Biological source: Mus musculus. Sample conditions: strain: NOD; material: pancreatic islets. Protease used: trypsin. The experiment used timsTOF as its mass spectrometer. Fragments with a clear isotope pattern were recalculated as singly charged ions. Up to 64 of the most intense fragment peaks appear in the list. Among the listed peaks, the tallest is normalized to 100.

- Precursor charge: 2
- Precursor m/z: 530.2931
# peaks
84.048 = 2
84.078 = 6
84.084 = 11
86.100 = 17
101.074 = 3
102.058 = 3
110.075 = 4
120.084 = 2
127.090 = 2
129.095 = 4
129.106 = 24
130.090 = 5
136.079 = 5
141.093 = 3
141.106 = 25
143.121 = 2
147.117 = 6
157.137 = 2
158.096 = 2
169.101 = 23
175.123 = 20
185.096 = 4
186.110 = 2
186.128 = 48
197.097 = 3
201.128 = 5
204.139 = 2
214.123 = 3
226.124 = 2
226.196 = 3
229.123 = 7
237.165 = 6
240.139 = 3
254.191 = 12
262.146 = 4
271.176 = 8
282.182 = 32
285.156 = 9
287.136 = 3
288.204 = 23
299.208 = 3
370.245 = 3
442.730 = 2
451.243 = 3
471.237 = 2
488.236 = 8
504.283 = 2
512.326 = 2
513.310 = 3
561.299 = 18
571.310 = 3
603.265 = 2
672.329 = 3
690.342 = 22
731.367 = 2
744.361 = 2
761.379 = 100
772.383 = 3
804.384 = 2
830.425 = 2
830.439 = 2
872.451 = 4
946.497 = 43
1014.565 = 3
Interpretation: [Carbamidomethyl]-LKAEGSEIR, 60%; else LK[Carbamidomethyl]AEGSEIR, 25%
Source protein: Protein disulfide-isomerase (P4hb, P09103)
Protein positions: 72-80
Taxon: Mus musculus
Peaks accounted for, taking the likeliest candidate: 761.38 y7, 282.18 b2-NH3, 288.20 y2, 690.34 y6, 561.30 y5, 271.18 y2-NH3, 872.45 y8-NH3, 299.21 b2, 370.25 b3, 772.38 b7, 672.33 y6-H2O, 504.28 y4